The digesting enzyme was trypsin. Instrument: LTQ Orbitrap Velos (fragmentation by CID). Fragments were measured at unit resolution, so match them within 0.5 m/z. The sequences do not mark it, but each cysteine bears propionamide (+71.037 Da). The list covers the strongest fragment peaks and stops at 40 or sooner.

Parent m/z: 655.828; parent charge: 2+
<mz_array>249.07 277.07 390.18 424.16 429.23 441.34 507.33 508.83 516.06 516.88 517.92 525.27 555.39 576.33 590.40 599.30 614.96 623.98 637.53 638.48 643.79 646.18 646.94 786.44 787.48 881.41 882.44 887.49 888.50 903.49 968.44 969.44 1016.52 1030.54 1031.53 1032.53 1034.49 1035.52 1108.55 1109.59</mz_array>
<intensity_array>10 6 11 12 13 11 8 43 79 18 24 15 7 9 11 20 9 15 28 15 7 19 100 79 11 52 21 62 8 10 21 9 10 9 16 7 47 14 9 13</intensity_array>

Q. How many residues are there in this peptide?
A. Residue count: 10.

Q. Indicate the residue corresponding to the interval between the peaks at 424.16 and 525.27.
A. A gap of 101.11 fits threonine (T), residue mass 101.05.

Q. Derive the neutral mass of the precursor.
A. That works out to 1309.641 Da: (m/z − 1.00728) × 2.

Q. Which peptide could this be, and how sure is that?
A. LYM(ox)TPLWNEK
Confidence: 99%
Runners-up: n/a

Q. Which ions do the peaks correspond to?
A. [(390.18, "y(3)"), (576.33, "y(4)"), (786.44, "y(6)"), (887.49, "y(7)"), (1034.49, "y(8)"), (517.92, "y(8)^2"), (599.30, "y(9)^2"), (277.07, "b(2)"), (424.16, "b(3)"), (525.27, "b(4)"), (1035.52, "b(8)"), (1016.52, "y(8)-H2O"), (508.83, "y(8)-H2O^2"), (507.33, "b(4)-H2O"), (903.49, "b(7)-H2O"), (249.07, "a(2)"), (646.94, "parent-H2O^2"), (787.48, "y(6) isotope"), (888.50, "y(7) isotope")]

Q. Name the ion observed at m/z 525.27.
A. The ion b(4) gives the peak at m/z 525.27; it corresponds to the first 4 residues (LYMT), charge 1+.